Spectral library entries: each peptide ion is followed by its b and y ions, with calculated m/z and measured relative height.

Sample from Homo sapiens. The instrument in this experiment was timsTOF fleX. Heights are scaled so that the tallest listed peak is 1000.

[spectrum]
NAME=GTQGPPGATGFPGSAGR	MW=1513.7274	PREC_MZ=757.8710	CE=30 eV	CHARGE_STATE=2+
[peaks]
1. 441.209/783 b5
2. 544.284/1000 y6
3. 666.321/600 b8
4. 1171.585/867 y13
5. 1228.607/900 y14

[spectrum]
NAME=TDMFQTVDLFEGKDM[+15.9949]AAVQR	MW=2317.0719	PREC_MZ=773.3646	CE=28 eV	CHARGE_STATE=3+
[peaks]
1. 348.122/366 b3
2. 495.191/878 b4
3. 496.253/622 y9(2+)
4. 623.249/342 b5
5. 634.309/720 y11(2+)
6. 690.851/744 y12(2+)
7. 797.898/817 y14(2+)
8. 823.365/329 b7
9. 848.422/792 y15(2+)
10. 912.451/988 y16(2+)
11. 985.986/1000 y17(2+)
12. 1327.588/244 b11

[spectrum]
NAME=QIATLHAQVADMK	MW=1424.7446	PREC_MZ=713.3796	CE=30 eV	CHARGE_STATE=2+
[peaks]
1. 278.153/711 y2
2. 414.235/485 b4
3. 664.378/371 b6
4. 762.381/1000 y7
5. 899.440/649 y8
6. 1148.606/670 b11
7. 1184.609/485 y11

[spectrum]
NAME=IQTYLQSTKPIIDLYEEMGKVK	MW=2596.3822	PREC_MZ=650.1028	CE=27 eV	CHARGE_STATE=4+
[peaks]
1. 242.150/444 b2
2. 492.247/839 y8(2+)
3. 562.338/358 y5
4. 580.819/1000 b10(2+)
5. 637.361/914 b11(2+)
6. 691.381/691 y6
7. 820.423/704 y7
8. 935.483/605 b8
9. 983.487/778 y8
10. 1160.631/235 b10

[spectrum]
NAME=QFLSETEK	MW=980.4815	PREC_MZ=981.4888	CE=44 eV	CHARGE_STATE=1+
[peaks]
1. 476.250/362 b4
2. 593.278/948 y5
3. 605.293/896 b5
4. 706.362/569 y6
5. 835.383/1000 b7
6. 853.430/793 y7